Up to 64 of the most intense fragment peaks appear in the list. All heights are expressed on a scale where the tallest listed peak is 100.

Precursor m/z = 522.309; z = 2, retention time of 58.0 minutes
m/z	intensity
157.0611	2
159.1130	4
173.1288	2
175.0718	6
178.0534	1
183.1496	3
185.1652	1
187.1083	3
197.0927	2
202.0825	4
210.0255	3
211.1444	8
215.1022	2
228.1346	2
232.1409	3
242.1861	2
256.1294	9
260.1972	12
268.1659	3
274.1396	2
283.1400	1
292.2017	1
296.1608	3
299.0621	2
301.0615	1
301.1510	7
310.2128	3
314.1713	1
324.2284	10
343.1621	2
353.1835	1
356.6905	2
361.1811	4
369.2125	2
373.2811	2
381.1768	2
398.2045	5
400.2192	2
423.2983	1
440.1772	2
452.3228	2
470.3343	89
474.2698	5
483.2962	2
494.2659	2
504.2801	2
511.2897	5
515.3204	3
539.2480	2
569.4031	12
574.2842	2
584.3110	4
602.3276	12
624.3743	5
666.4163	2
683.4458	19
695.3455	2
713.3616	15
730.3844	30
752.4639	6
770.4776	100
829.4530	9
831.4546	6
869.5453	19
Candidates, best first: {"SSVSNVPILK": "confident"}
PTMs: none; Monoisotopic mass: 1042.6023 Da; Intensity explained: 70%; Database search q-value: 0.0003; Protein: Phospholipid/glycerol acyltransferase domain-containing protein (CHLRE_05g248150v5, A0A2K3DS05); Position in protein: 147-156; Order not shown by the fragments: L9-K10
Peak annotations:
157.0611,b2-H2O
159.1130,int SV-CO
175.0718,b2
183.1496,int PI-CO
187.1083,int SV
202.0825,int SN
211.1444,int PI
242.1861,y2-H2O
256.1294,b3-H2O
260.1972,y2
274.1396,b3
283.1400,int VSN-H2O
301.1510,int VSN
310.2128,int VPI
324.2284,int PIL
343.1621,b4-H2O
373.2811,y3
398.2045,int SNVP
400.2192,int VSNV
423.2983,int VPIL
452.3228,y4-H2O
470.3343,y4
569.4031,y5
574.2842,b6
666.4163,y6-NH3
683.4458,y6
752.4639,y7-H2O
770.4776,y7
869.5453,y8

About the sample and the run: Taxonomy: Chlamydomonas reinhardtii. Lipid droplets isolated by sucrose gradient flotation from French-press lysed N-starved cells, detergent and salt washed, trypsin digested, nanoLC-MS/MS on Q Exactive HF, label-free. Experimental condition: material: isolated lipid droplets; treatment: nitrogen starvation; genotype: wild type. For digestion, trypsin was used. The data come from Q Exactive HF.